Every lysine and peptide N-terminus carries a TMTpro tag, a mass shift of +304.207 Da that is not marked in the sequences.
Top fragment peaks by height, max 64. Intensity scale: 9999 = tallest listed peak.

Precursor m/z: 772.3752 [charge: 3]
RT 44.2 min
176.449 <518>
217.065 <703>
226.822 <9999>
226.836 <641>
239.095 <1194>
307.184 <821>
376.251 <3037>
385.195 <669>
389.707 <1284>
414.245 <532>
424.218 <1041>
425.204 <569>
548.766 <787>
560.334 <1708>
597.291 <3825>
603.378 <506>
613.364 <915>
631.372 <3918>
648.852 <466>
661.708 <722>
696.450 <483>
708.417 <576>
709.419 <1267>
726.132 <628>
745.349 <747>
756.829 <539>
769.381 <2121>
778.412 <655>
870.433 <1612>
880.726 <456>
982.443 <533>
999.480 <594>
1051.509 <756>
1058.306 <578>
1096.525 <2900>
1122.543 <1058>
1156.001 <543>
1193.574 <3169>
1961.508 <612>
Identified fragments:
mz,ion
376.251,b1
385.195,y7^2
414.245,y4
425.204,internal-PPET
548.766,y10^2
560.334,b3
597.291,y11^2
603.378,a4
613.364,b4-H2O
631.372,b4
769.381,y7
778.412,b5
870.433,y8
982.443,y9-NH3
999.480,y9
1051.509,b8
1096.525,y10
1122.543,b9
1193.574,y11
Possible identities:
#1 APSAM[+15.9949]SADAPPETPEEAAPR (99%)
Modifications: oxidation on M5
Mass error: -1.5 ppm
Explained intensity: 56%
From protein: Uncharacterized protein (Bd1580, Q6MMP6)
Residues: 91-110
Taxon: Bdellovibrio bacteriovorus
Precursor neutral mass: 2314.104 Da
Stretches of unproven order: P2-S3, S6-D8, P14-E16, A17-R20

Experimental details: The sample was taken from Bdellovibrio bacteriovorus HD100. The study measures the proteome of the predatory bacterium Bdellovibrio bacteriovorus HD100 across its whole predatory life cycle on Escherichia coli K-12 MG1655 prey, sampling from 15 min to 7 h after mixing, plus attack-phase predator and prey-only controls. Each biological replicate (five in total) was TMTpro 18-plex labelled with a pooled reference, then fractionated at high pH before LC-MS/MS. The sample: strain: HD100 and K-12 MG1655; material: cell pellet; genotype: wild type; medium: Ca/HEPES buffer. Enzyme: trypsin. Acquired on Orbitrap Fusion Lumos.